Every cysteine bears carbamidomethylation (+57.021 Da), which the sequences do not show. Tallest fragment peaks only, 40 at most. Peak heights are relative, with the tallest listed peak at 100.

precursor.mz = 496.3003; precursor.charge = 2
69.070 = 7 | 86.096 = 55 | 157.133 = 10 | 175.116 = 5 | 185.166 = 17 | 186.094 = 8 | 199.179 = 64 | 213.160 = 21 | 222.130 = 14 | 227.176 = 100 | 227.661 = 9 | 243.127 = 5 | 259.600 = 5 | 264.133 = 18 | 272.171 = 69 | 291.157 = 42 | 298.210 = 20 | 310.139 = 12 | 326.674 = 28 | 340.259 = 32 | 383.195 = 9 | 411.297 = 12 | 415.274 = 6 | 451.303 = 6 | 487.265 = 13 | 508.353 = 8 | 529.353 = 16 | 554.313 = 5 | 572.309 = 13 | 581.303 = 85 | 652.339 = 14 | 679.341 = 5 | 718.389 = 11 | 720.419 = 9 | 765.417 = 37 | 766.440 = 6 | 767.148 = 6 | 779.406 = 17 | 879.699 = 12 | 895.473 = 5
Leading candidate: LILAPPDPR [almost certain, 99%]
Matched intensity: 71%
Bond coverage: 6 of 8
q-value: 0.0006
Protein match: Hormone-sensitive lipase (LIPE, A0A5F5PSX1)
Organism: Equus caballus
Observed mass: 990.586 Da
Order taken from the database: P6-D7
Peaks accounted for:
175.116 → y1
272.171 → y2
581.303 → y5
291.157 → y5++
652.339 → y6
326.674 → y6++
765.417 → y7
227.176 → b2
340.259 → b3
411.297 → b4
508.353 → b5
720.419 → b7
199.179 → a2
298.210 → internal-ILA
310.139 → internal-PPD
86.096 → Imm-L/I

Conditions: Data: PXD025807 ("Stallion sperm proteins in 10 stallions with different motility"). The material is from Equus caballus. Sample conditions: material: spermatozoa; method: reversed-phase UHPLC, positive ESI, Q-TOF, auto MS/MS, label-free. Proteins were cut into peptides with trypsin. Fragmentation method: CID.